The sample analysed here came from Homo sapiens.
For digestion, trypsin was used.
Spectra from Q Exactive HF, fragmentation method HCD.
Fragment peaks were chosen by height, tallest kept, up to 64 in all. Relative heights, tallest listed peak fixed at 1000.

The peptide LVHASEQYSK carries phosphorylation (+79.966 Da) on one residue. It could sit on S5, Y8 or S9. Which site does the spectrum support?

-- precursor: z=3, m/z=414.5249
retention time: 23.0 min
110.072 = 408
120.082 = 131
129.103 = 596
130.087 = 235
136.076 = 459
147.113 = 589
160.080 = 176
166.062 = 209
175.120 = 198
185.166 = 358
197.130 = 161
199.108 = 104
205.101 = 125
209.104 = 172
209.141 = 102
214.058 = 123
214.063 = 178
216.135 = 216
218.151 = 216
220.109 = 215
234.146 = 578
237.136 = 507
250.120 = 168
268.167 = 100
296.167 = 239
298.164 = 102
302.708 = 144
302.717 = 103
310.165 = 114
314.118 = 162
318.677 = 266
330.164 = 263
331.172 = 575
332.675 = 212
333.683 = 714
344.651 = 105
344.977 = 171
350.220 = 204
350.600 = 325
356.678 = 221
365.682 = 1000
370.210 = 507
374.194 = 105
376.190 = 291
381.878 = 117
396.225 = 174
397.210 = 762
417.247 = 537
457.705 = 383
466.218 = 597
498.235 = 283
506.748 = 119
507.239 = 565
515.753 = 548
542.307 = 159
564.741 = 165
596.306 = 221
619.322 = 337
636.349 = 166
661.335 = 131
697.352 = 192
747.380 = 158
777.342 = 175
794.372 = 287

The modification resides on S5; written in full, LVHAS[Phospho]EQYSK. It is S5, and not Y8, that fits y(3)²⁺ at 199.108 and y(3) at 397.210. A modification at S5 accounts for y(3)²⁺ at 199.108, y(2) at 234.146 and y(3) at 397.210, whereas one at S9 does not.

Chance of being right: 99%
Annotation:
y(1)	147.113
y(2)	234.146
y(3)	397.210
y(3)²⁺	199.108
y(9)²⁺	564.741
b(3)	350.220
y(1)-H2O	129.103
y(1)-NH3	130.087
y(2)-H2O	216.135
y(7)-H3PO4	794.372
y(8)-H3PO4²⁺	466.218
y(9)-H3PO4²⁺	515.753
b(6)-H3PO4	619.322
b(6)-H3PO4²⁺	310.165
b(7)-H3PO4	747.380
b(7)-H3PO4²⁺	374.194
a(2)	185.166
immonium H	110.072
immonium Y	136.076